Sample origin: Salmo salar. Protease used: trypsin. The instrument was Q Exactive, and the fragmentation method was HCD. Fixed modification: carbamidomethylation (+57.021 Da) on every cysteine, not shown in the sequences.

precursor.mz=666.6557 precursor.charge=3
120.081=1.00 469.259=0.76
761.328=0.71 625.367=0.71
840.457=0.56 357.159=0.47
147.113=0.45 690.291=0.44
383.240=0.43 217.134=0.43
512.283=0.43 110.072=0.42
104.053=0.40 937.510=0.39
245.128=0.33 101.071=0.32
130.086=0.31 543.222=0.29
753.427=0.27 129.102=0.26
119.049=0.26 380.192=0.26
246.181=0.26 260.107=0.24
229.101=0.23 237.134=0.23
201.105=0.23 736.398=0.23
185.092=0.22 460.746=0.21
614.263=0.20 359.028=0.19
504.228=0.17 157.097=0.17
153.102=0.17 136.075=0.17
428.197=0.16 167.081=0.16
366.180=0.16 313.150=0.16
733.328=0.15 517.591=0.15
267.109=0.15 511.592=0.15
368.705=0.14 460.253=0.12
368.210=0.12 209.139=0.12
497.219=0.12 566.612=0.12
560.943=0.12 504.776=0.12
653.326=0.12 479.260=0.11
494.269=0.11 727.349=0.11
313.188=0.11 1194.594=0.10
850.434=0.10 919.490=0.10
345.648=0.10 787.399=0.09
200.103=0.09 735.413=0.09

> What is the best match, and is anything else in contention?
#1 TQAFPMQADAPSQLEHVK: 90%

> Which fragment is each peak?
147.113 = y1; 246.181 = y2; 383.240 = y3; 512.283 = y4; 625.367 = y5; 313.188 = y5^2; 753.427 = y6; 840.457 = y7; 937.510 = y8; 469.259 = y8^2; 504.776 = y9^2; 566.612 = y15^3; 129.102 = y1-H2O; 130.086 = y1-NH3; 494.269 = y4-H2O; 735.413 = y6-H2O; 736.398 = y6-NH3; 368.210 = y6-H2O^2; 368.705 = y6-NH3^2; 460.253 = y8-H2O^2; 460.746 = y8-NH3^2; 653.326 = y12-NH3^2; 157.097 = PS-CO internal; 167.081 = PS-H2O internal; 185.092 = PS internal; 200.103 = QA internal; 201.105 = PM-CO internal; 209.139 = HV-CO internal; 217.134 = FP-CO internal; 229.101 = PM internal; 237.134 = HV internal; 245.128 = FP internal; 260.107 = MQ internal; 267.109 = EH internal; 313.150 = PSQ internal; 357.159 = PMQ internal; 366.180 = EHV internal; 380.192 = LEH internal; 428.197 = PMQA internal; 479.260 = LEHV internal; 504.228 = FPMQ internal; 543.222 = PMQAD internal; 614.263 = PMQADA internal; 101.071 = Q immonium; 104.053 = M immonium; 110.072 = H immonium; 120.081 = F immonium